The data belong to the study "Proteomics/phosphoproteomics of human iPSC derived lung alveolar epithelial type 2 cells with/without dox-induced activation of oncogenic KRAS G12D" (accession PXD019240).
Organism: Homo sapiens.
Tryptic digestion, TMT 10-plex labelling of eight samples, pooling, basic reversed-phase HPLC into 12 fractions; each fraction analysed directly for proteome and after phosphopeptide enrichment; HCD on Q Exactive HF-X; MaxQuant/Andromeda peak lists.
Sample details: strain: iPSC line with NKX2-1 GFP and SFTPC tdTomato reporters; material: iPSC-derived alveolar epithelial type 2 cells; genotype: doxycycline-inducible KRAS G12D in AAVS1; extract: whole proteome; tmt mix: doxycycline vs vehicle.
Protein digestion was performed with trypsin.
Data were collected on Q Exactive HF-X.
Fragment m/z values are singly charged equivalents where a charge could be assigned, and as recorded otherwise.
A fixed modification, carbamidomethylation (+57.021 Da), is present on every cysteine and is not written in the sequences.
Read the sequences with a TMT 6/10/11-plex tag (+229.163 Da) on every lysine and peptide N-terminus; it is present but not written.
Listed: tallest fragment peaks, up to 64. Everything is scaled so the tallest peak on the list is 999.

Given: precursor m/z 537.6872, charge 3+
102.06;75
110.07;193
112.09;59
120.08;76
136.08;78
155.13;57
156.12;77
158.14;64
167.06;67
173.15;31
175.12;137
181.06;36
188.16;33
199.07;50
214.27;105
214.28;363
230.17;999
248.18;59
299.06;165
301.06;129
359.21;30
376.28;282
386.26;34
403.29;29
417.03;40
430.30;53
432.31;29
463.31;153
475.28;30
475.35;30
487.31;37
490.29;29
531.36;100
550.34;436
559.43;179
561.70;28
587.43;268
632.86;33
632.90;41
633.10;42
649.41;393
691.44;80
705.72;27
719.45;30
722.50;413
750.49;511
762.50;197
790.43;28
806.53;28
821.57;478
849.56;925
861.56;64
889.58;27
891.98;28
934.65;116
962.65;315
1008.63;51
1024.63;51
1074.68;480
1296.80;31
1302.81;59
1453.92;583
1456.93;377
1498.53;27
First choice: KYVIVSSK
Probability correct: 99%
Modified residues: only the fixed ones; Calculated mass: 1610.0376 Da; Precursor error: +1.4 ppm; Share of listed intensity explained: 59%; Backbone bonds with an ion: 7 of 7; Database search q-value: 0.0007; Protein match: Rho-associated protein kinase 2 (ROCK2, O75116); Taxon: Homo sapiens; Observed mass: 1610.040 Da; Residues the ladder does not order: none
Ions assigned:
136.08 imm(Y)
230.17 intact tag
376.28 y1
463.31 y2
531.36 b5 2+
550.34 y3
559.43 a1
587.43 b1
649.41 y4
722.50 a2
750.49 b2
762.50 y5
821.57 a3
849.56 b3
861.56 y6
934.65 a4
962.65 b4
1024.63 y7